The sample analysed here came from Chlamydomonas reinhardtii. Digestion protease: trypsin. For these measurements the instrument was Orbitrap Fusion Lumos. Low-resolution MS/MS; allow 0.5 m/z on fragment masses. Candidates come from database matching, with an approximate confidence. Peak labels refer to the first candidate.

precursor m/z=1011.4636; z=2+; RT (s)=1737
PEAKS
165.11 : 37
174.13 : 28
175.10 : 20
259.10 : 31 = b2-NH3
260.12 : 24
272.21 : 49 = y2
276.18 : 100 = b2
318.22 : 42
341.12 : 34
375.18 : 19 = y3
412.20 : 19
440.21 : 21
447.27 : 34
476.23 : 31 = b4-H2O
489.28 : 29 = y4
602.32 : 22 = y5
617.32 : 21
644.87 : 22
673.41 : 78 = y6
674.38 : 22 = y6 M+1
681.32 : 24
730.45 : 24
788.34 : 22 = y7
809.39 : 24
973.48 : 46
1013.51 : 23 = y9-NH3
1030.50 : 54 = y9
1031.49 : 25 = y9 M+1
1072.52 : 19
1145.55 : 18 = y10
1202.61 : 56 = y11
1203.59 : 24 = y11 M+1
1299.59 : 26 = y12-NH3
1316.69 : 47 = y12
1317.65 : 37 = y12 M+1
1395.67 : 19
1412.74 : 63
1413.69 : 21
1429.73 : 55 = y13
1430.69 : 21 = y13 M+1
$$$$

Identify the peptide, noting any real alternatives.
FQMSVINGDQNDAINCPR, confident

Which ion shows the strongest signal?
Ion: b2. m/z: 276.18. Corresponds to the first 2 residues (FQ), charge 1+.

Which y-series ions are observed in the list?
y2, y3, y4, y5, y6, y7, y9, y10, y11, y12 and y13.

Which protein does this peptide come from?
Pherophorin domain-containing protein (CHLRE_06g258800v5, A0A2K3DMI5), residues 856 to 873 (shared; other genes: 1).